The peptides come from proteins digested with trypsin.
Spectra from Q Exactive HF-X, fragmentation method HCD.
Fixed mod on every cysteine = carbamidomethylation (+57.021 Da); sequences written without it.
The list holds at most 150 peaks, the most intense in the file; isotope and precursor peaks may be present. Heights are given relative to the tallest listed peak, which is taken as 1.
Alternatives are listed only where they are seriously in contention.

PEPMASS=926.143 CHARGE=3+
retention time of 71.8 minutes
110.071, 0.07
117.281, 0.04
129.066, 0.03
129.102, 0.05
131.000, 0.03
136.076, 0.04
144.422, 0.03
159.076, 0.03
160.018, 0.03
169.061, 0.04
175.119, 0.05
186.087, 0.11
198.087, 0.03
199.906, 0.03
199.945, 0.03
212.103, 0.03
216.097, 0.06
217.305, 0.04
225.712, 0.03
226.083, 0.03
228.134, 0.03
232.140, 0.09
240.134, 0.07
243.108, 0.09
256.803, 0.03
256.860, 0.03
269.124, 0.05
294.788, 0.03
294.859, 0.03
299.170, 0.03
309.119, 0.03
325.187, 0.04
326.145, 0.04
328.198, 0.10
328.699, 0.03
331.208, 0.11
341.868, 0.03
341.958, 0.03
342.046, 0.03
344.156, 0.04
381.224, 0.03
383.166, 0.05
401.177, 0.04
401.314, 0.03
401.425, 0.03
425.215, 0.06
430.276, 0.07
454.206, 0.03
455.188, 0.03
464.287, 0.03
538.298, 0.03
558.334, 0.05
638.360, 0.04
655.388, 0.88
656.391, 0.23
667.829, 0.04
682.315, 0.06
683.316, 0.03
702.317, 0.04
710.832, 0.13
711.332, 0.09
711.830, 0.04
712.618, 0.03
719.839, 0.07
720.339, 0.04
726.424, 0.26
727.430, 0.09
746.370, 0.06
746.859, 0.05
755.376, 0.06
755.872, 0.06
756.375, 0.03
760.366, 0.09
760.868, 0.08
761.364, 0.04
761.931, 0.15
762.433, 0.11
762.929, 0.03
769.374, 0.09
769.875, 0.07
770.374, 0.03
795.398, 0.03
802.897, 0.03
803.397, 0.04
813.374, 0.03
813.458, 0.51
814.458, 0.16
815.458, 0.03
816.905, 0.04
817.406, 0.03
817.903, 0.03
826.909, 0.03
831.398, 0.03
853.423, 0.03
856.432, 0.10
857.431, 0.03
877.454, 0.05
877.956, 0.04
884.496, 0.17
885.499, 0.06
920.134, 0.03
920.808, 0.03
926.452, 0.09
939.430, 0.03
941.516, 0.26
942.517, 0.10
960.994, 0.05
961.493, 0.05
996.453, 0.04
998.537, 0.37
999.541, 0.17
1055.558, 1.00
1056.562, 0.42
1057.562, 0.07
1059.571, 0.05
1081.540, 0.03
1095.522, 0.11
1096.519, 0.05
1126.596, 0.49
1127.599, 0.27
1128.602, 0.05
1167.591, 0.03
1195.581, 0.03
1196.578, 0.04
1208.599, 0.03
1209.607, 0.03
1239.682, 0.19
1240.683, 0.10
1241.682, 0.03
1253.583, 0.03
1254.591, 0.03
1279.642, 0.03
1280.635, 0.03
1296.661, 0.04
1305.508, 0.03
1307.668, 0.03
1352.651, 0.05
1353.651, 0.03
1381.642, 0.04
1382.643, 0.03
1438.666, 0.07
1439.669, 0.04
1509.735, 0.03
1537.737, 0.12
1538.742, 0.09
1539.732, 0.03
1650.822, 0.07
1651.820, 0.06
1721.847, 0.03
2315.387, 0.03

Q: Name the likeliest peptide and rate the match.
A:
1. GQGTVLYHPGAGGDAGVLAGGGASAPGAVVGR, probability 99%

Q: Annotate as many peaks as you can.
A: 175.119 (y1) | 232.140 (y2) | 331.208 (y3) | 430.276 (y4) | 558.334 (y6) | 655.388 (y7) | 328.198 (y7(2+)) | 726.424 (y8) | 813.458 (y9) | 884.496 (y10) | 941.516 (y11) | 998.537 (y12) | 1055.558 (y13) | 1126.596 (y14) | 1239.682 (y15) | 960.994 (y24(2+)) | 1167.591 (y27(2+)) | 186.087 (b2) | 243.108 (b3) | 344.156 (b4) | 856.432 (b8) | 1081.540 (b11) | 1195.581 (b13) | 1381.642 (b15) | 1438.666 (b16) | 719.839 (b16(2+)) | 1537.737 (b17) | 769.374 (b17(2+)) | 1650.822 (b18) | 1721.847 (b19) | 638.360 (y7-NH3) | 169.061 (b2-NH3) | 226.083 (b3-NH3) | 326.145 (b4-H2O) | 425.215 (b5-H2O) | 538.298 (b6-H2O) | 682.315 (b15-H2O(2+)) | 710.832 (b16-H2O(2+)) | 760.366 (b17-H2O(2+)) | 816.905 (b18-H2O(2+)) | 1353.651 (a15) | 1509.735 (a17) | 920.134 (precursor-H2O(3+)) | 129.066 (int GA) | 159.076 (int GT) | 198.087 (int GAS-H2O) | 216.097 (int GAS) | 228.134 (int AGV) | 299.170 (int LAGG) | 325.187 (int PGAV) | 455.188 (int PGAGGD) | 110.071 (imm. H) | 136.076 (imm. Y) | 328.699 (y7(2+) iso1) | 656.391 (y7 iso1) | 711.332 (b16-H2O(2+) iso1) | 711.830 (b16-H2O(2+) iso2) | 720.339 (b16(2+) iso1) | 727.430 (y8 iso1) | 760.868 (b17-H2O(2+) iso1) | 761.364 (b17-H2O(2+) iso2) | 769.875 (b17(2+) iso1) | 770.374 (b17(2+) iso2) | 814.458 (y9 iso1) | 815.458 (y9 iso2) | 817.406 (b18-H2O(2+) iso1) | 817.903 (b18-H2O(2+) iso2) | 857.431 (b8 iso1) | 885.499 (y10 iso1) | 942.517 (y11 iso1) | 961.493 (y24(2+) iso1) | 999.541 (y12 iso1) | 1056.562 (y13 iso1) | 1057.562 (y13 iso2) | 1127.599 (y14 iso1) | 1128.602 (y14 iso2) | 1196.578 (b13 iso1) | 1240.683 (y15 iso1) | 1241.682 (y15 iso2) | 1382.643 (b15 iso1) | 1439.669 (b16 iso1) | 1538.742 (b17 iso1) | 1651.820 (b18 iso1)